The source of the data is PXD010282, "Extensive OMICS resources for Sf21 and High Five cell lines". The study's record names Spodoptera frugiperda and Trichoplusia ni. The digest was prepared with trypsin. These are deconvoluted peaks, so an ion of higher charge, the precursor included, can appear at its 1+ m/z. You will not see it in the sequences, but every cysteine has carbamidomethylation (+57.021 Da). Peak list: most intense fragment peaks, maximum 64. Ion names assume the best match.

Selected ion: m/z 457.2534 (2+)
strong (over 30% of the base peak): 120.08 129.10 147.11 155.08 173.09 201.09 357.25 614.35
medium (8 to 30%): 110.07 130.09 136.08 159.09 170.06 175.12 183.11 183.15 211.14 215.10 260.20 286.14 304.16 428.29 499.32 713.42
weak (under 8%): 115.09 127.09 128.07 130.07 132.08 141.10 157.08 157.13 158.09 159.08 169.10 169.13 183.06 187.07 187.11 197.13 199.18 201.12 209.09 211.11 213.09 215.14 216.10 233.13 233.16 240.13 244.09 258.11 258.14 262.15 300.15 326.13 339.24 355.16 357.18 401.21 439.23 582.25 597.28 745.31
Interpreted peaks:
147.11  y1 +K
260.20  y2 +L
357.25  y3 +P
428.29  y4 +A
499.32  y5 +A
614.35  y6 +D
713.42  y7 +V
201.09  b2 +AE
300.15  b3 +V
129.10  y1-H2O
130.09  y1-NH3
339.24  y3-H2O
173.09  a2
141.10  internal-AP-CO
159.08  internal-DA-CO
169.10  internal-AP
183.15  internal-PL-CO
187.07  internal-DA
187.11  internal-VD-CO
211.14  internal-PL
215.10  internal-VD
240.13  internal-AAP
258.11  internal-DAA
286.14  internal-VDA
355.16  internal-DAAP
357.18  internal-VDAA
Top hit: AEVDAAPLK - 0.99
Precursor error: +0.7 ppm
Matched intensity: 66%